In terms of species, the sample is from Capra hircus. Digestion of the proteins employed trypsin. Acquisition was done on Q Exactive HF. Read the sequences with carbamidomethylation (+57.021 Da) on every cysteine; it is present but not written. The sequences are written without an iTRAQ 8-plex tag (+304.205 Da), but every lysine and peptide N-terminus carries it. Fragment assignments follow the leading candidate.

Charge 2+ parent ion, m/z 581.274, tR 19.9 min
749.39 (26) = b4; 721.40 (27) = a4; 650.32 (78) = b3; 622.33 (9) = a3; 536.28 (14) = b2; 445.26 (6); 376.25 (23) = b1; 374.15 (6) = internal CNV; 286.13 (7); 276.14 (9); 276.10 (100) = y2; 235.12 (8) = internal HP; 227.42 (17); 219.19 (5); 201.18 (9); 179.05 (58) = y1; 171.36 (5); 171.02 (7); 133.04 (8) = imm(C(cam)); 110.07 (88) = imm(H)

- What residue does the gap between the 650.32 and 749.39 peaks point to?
  A residue mass of 99.07, that of valine (V), matches the observed gap of 99.07.

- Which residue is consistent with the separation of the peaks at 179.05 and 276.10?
  They sit 97.05 apart, and that matches proline (P) (residue mass 97.05).

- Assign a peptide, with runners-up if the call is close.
  ACNVHPC (confidence 0.99)

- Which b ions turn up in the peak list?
  b1, b2, b3 and b4.

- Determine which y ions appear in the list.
  y1 and y2.

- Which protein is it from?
  Spondin-1 (A0A8C2S3P9), residues 801 to 807 (other genes whose proteins hold it: 4).